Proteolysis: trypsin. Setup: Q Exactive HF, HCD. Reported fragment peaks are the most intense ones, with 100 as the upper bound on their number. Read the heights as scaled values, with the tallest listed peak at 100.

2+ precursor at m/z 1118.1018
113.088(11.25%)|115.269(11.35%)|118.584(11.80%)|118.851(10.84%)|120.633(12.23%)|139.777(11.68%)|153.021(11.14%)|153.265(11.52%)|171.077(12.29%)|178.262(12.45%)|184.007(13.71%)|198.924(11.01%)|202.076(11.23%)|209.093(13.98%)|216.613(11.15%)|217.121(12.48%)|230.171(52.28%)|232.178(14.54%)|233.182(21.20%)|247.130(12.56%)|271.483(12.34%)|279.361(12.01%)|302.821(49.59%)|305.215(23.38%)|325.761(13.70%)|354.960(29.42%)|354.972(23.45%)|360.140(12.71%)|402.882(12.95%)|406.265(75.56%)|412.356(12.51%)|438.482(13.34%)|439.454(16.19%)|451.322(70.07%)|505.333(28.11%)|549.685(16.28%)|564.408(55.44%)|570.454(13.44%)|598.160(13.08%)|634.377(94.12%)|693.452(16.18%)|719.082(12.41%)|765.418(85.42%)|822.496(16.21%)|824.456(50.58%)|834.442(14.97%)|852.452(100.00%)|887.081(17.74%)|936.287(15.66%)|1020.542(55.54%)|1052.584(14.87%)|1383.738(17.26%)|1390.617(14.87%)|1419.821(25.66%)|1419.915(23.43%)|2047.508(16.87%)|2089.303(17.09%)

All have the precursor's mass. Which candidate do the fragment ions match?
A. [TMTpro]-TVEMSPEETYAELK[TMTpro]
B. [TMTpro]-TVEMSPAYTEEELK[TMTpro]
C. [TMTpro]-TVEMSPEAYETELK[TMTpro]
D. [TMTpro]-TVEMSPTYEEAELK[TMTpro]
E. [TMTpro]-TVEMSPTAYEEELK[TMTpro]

B, [TMTpro]-TVEMSPAYTEEELK[TMTpro]. b and y ions matched: 9 for A, 12 for B, 9 for C, 9 for D and 10 for E.

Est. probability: 99%
Fragment assignments:
852.452,b5
634.377,b3
765.418,b4
406.265,b1
451.322,y1
1020.542,b7
564.408,y2
824.456,a5
505.333,b2
305.215,intact tag
1383.738,y9
822.496,y4
693.452,y3
834.442,b5-H2O
1052.584,y6
360.140,internal TEE